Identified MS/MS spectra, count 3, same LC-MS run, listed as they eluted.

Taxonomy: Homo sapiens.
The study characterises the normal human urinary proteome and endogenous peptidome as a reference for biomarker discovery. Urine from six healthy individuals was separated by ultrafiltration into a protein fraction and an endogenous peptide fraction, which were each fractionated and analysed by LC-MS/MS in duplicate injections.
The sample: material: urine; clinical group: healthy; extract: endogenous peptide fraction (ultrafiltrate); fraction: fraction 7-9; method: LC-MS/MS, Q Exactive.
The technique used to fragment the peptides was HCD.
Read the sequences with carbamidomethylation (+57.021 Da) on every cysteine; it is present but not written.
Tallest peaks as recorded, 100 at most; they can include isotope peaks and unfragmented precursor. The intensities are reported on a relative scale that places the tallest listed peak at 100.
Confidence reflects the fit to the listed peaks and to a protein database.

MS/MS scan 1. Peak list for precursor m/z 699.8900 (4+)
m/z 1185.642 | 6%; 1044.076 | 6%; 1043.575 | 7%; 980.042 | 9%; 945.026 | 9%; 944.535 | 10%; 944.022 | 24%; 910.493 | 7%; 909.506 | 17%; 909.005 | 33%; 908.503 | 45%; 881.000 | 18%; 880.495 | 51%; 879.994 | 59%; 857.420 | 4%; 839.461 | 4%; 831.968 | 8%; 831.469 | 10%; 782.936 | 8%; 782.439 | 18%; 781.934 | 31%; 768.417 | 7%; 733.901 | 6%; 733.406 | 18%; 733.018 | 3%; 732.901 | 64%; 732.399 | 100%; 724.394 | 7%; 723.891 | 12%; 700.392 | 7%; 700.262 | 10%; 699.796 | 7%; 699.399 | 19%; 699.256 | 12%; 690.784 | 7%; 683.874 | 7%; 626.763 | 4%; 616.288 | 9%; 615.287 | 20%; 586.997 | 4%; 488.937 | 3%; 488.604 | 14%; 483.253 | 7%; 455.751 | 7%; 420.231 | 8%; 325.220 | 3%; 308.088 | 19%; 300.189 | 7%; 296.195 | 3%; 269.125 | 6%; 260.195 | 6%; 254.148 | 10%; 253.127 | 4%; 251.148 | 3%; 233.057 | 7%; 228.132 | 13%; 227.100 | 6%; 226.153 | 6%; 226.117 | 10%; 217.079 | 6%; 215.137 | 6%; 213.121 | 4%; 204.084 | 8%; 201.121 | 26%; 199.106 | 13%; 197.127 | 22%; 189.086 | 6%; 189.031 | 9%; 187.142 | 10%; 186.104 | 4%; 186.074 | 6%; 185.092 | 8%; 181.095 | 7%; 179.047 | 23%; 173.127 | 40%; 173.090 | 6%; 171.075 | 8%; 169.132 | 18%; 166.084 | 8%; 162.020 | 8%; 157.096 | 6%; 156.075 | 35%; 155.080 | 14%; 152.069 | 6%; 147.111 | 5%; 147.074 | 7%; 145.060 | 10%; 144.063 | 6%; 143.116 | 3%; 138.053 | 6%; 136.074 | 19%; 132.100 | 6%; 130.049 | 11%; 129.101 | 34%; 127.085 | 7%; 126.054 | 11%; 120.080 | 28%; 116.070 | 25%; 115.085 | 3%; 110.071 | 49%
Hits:
1. TVVQPSVGAAAGPVVPPCPGRIRHFKV, probability 99%
Mods: only the fixed ones
Bonds covered: 13 of 26
Protein's organism: Homo sapiens
What each peak is: 197.127 y3++, 683.874 y11++, 732.399 y12++, 488.604 y12+++, 781.934 y13++, 831.469 y14++, 879.994 y15++, 586.997 y15+++, 908.503 y16++, 944.022 y17++, 1043.575 y20++, 201.121 b2+, 300.189 b3+, 768.417 b8+, 839.461 b9+, 910.493 b10+, 723.891 y12-NH3++, 173.127 a2+, 127.085 int GP-CO, 129.101 int VG-CO, 155.080 int GP, 157.096 int VG, 185.092 int PS, 226.117 int QP, 228.132 int VQ, 254.148 int GPV, 296.195 int PVV, 483.253 int PSVGAA, 110.071 imm(H), 120.080 imm(F), 488.937 y12+++ iso1, 724.394 y12-NH3++ iso1, 732.901 y12++ iso1, 733.406 y12++ iso2, 733.901 y12++ iso3, 782.439 y13++ iso1, 782.936 y13++ iso2, 831.968 y14++ iso1, 880.495 y15++ iso1, 881.000 y15++ iso2, 909.005 y16++ iso1, 909.506 y16++ iso2, 1044.076 y20++ iso1

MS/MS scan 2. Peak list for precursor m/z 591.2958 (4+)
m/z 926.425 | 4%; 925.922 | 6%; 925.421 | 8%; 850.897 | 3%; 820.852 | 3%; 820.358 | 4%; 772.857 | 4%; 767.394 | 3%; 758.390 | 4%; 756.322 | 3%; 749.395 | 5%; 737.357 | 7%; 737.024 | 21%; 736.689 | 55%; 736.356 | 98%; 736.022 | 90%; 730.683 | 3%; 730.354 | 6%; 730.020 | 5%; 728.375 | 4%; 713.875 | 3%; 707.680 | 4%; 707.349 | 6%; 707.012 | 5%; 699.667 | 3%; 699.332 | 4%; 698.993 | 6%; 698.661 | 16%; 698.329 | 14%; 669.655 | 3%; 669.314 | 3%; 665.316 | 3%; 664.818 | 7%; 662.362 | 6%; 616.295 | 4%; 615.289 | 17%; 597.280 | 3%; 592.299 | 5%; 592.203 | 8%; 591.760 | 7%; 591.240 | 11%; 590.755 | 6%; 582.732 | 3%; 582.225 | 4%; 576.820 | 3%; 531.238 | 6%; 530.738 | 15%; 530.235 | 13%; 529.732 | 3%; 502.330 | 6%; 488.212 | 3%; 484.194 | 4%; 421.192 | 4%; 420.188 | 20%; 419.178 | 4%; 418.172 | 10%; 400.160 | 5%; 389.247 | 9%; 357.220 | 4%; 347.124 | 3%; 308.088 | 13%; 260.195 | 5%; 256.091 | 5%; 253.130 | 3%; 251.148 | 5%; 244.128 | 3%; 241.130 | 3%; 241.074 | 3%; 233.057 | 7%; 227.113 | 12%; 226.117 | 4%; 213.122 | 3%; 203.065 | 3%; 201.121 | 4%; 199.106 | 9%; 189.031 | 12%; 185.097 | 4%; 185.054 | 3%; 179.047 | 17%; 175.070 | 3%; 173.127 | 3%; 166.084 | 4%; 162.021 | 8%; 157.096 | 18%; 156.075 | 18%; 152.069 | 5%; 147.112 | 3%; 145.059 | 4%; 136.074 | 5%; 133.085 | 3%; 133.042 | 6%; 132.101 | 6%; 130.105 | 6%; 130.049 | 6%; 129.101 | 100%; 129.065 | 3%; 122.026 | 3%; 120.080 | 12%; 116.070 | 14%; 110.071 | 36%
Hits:
1. GVSLRPIGASCRDDSECITRL, probability 99%
Mods: only the fixed ones
Bonds covered: 10 of 20
Protein's organism: Homo sapiens
What each peak is: 132.101 y1+, 389.247 y3+, 502.330 y4+, 662.362 y5+, 756.322 y12++, 820.358 y14++, 925.421 y16++, 669.314 y17+++, 707.012 y18+++, 736.022 y19+++, 157.096 b2+, 244.128 b3+, 850.897 b16++, 226.117 b3-H2O+, 129.101 a2+, 357.220 int SLR, 133.042 imm(C(cam)), 130.105 a2+ iso1, 707.349 y18+++ iso1, 707.680 y18+++ iso2, 736.356 y19+++ iso1, 736.689 y19+++ iso2, 737.024 y19+++ iso3, 820.852 y14++ iso1, 925.922 y16++ iso1, 926.425 y16++ iso2

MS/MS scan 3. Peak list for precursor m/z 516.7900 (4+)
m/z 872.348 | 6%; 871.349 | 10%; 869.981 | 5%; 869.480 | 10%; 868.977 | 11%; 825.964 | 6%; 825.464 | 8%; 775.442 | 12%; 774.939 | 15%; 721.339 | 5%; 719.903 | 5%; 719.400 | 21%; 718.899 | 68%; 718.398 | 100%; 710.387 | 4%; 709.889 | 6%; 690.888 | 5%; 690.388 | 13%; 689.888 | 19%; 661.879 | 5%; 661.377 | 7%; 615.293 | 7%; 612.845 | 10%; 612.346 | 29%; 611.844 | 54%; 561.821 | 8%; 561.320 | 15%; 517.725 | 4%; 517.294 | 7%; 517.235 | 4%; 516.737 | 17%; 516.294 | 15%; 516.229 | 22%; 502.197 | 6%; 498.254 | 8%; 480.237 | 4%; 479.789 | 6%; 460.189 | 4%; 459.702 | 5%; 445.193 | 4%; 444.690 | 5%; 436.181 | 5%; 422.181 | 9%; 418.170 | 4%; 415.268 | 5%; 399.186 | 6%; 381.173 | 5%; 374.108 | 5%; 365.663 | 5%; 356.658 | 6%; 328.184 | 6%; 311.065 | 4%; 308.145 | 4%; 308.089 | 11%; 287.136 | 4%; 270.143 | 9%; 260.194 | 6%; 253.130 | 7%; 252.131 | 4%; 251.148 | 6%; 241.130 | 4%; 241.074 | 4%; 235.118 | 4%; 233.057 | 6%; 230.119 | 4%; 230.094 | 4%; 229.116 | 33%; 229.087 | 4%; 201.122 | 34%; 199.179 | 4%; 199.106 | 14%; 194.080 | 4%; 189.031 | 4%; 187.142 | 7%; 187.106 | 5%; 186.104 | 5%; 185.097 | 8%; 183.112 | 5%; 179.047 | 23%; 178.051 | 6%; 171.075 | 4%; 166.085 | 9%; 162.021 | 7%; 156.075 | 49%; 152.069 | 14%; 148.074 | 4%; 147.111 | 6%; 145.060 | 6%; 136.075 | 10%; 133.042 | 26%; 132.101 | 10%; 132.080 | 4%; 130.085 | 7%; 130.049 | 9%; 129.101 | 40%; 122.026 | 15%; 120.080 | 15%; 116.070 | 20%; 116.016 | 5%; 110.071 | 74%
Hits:
1. VEVSTIGGVTYERVSKRLA, probability 99%
Mods: none
Bonds covered: 11 of 18
Protein's organism: Homo sapiens
What each peak is: 415.268 y7++, 479.789 y8++, 561.320 y9++, 611.844 y10++, 661.377 y11++, 689.888 y12++, 718.398 y13++, 774.939 y14++, 825.464 y15++, 868.977 y16++, 229.116 b2+, 328.184 b3+, 709.889 y13-NH3++, 498.254 b5-H2O+, 201.122 a2+, 136.075 imm(Y), 230.119 b2+ iso1, 561.821 y9++ iso1, 612.346 y10++ iso1, 612.845 y10++ iso2, 661.879 y11++ iso1, 690.388 y12++ iso1, 690.888 y12++ iso2, 710.387 y13-NH3++ iso1, 718.899 y13++ iso1, 719.400 y13++ iso2, 719.903 y13++ iso3, 775.442 y14++ iso1, 825.964 y15++ iso1, 869.480 y16++ iso1, 869.981 y16++ iso2